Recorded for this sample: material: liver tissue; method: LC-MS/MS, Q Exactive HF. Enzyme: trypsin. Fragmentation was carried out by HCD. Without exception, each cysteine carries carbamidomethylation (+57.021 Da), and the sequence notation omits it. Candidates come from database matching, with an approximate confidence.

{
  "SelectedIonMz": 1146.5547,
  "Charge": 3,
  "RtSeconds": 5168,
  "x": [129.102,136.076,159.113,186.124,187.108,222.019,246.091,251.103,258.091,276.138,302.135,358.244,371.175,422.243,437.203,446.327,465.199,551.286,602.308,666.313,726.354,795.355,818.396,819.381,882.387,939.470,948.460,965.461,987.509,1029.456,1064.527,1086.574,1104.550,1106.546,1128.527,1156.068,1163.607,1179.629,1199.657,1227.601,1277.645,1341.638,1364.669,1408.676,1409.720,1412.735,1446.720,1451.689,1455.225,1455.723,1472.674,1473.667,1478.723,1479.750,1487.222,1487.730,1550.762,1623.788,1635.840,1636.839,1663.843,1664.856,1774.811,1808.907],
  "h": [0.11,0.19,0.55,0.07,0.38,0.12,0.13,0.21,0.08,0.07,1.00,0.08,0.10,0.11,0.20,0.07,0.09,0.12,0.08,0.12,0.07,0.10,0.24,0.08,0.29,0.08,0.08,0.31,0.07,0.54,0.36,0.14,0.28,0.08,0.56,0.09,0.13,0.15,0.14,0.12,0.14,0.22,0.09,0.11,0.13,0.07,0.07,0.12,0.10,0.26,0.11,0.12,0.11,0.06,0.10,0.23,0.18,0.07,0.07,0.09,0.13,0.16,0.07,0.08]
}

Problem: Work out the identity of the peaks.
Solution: 422.243 (y3 +M(ox)KK), 551.286 (y4 +E), 666.313 (y5 +D), 795.355 (y6 +E), 882.387 (y7 +S), 1029.456 (y8 +F), 1128.527 (y9 +V), 1227.601 (y10 +V), 1341.638 (y11 +N), 1472.674 (y12 +M), 1774.811 (y16), 1487.222 (y26²⁺), 187.108 (b2 +SV), 302.135 (b3 +D), 465.199 (b4 +Y), 1104.550 (b9), 1451.689 (b12 +PSY), 726.354 (b12²⁺), 1550.762 (b13 +V), 1663.843 (b14 +L), 129.102 (y1-H2O), 358.244 (y3-CH4SO), 965.461 (y8-CH4SO), 1064.527 (y9-CH4SO), 1277.645 (y11-CH4SO), 1408.676 (y12-CH4SO), 1455.225 (y26-CH4SO²⁺), 1478.723 (y26-NH3²⁺), 159.113 (a2), 437.203 (a4), 246.091 (internal MN), 251.103 (internal SY), 258.091 (internal PC), 276.138 (internal M(ox)K), 371.175 (internal PCL), 136.076 (immonium Y), 1455.723 (y26-CH4SO²⁺+i), 1473.667 (y12+i), 1487.730 (y26²⁺+i), 1664.856 (b14+i)

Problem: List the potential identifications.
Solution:
#1 SVDYPCLLRPSYVLSGSAMNVVFSEDEM(ox)KK: secure, 99%

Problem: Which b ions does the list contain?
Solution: b2, b3, b4, b9, b12, b13 and b14.

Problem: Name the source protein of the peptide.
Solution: Carbamoyl-phosphate synthase [ammonia], mitochondrial (CPS1, P31327), residues 1121 to 1150.

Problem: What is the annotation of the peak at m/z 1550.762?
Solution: m/z 1550.762 is labelled b13, which refers to the first 13 residues (SVDYPCLLRPSYV), charge 1+.

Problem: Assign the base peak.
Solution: For m/z 302.135, the assignment is b3: the first 3 residues (SVD), charge 1+.